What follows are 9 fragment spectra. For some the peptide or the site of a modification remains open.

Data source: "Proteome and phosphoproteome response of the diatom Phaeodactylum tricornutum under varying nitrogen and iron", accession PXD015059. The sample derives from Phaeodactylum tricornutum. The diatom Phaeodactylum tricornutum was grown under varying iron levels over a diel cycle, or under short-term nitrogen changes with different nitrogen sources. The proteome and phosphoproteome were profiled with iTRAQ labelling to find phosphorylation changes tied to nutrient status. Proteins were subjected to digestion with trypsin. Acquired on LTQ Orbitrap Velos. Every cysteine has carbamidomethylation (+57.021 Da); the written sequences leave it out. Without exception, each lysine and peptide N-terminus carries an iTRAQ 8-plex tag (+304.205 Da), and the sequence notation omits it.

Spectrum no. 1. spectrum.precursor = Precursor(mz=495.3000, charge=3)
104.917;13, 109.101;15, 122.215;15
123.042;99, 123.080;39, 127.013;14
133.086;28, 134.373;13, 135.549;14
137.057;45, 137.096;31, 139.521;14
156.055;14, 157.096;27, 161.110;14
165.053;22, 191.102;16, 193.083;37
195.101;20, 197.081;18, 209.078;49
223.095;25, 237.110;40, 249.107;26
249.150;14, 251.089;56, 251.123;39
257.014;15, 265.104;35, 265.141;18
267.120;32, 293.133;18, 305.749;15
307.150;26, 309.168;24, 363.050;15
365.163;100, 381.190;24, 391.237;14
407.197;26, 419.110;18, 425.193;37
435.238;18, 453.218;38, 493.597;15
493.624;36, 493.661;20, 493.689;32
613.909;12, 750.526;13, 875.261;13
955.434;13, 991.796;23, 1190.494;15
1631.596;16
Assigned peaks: none made
Peptide candidates: unknown

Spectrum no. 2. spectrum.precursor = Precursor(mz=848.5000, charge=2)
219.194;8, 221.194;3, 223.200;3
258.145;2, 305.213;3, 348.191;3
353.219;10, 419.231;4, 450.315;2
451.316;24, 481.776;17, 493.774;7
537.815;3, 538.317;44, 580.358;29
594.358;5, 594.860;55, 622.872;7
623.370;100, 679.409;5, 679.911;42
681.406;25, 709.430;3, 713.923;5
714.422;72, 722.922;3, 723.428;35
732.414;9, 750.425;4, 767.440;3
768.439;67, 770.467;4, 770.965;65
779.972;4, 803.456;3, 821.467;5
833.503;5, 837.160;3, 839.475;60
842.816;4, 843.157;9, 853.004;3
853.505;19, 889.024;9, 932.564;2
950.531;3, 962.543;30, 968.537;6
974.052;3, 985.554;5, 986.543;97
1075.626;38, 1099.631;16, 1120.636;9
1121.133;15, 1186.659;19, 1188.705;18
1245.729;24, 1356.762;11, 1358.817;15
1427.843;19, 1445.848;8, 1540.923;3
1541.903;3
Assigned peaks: none made
Peptide candidates: no peptide assigned

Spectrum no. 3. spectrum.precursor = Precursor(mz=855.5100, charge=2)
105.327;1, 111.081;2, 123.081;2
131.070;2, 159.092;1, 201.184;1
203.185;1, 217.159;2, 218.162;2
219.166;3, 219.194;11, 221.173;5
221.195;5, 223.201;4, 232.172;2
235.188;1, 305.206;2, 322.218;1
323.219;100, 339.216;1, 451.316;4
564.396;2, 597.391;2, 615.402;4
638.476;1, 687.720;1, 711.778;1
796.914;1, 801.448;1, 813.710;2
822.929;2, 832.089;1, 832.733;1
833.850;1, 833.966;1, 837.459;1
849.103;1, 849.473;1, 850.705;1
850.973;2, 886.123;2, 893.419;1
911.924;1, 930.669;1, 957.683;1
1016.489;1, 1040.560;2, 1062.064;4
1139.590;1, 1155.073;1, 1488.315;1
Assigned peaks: none made
Peptide candidates: unidentified

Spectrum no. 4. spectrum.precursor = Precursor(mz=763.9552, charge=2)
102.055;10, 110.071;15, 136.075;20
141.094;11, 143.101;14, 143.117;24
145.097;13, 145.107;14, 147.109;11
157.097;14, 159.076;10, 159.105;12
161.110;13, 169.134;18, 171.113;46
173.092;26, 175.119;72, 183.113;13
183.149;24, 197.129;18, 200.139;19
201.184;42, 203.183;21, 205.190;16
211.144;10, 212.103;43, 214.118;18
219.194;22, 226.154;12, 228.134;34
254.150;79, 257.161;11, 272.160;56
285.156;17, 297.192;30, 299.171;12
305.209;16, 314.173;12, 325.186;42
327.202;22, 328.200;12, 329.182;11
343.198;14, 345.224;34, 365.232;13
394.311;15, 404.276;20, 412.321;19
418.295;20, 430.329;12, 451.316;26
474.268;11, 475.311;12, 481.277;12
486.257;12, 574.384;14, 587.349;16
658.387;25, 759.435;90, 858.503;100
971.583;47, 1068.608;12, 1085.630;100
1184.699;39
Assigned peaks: none made
Peptide candidates: no confident match

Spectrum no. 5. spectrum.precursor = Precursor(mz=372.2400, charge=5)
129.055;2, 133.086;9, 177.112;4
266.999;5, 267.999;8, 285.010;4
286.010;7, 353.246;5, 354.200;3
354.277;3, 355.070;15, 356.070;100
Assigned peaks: none made
Peptide candidates: unidentified

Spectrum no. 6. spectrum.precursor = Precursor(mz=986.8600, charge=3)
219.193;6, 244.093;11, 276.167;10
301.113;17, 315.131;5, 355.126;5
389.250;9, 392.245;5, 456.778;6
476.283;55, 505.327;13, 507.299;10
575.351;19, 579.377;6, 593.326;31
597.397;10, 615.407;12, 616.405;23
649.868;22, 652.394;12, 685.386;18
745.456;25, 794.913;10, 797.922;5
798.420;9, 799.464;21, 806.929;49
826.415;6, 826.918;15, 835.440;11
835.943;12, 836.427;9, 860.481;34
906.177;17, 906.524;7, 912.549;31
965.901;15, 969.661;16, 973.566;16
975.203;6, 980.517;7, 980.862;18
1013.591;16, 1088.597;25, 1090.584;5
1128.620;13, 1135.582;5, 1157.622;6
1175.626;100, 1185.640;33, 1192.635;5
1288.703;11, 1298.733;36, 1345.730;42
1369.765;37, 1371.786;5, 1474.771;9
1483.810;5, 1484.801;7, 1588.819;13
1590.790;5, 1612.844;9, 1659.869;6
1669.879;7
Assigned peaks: none made
Peptide candidates: no reliable match

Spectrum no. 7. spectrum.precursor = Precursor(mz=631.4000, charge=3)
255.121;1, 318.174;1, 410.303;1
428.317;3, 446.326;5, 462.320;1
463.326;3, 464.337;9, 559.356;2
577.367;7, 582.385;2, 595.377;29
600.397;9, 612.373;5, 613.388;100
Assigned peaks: none made
Peptide candidates: unknown

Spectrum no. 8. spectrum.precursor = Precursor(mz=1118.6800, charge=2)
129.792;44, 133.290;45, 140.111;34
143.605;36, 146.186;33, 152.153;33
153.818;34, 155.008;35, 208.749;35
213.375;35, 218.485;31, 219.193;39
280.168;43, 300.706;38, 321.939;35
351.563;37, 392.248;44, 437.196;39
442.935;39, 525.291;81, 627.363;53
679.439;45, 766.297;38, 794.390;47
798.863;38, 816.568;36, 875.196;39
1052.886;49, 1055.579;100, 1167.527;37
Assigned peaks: none made
Peptide candidates: no peptide assigned

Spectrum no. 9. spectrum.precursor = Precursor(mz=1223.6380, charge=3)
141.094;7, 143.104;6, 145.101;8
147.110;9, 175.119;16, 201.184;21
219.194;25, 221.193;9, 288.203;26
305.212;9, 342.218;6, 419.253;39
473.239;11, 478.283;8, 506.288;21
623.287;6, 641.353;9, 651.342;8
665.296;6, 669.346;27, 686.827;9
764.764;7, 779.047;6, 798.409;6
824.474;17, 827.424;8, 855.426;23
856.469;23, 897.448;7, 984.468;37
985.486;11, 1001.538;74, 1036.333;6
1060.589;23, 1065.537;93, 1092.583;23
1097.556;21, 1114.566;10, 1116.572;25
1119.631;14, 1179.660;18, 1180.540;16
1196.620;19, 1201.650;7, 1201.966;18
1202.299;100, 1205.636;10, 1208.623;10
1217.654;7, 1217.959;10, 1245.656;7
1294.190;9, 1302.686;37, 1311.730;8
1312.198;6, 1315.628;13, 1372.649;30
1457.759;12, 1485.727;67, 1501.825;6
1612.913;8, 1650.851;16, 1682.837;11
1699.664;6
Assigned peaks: none made
Peptide candidates: none found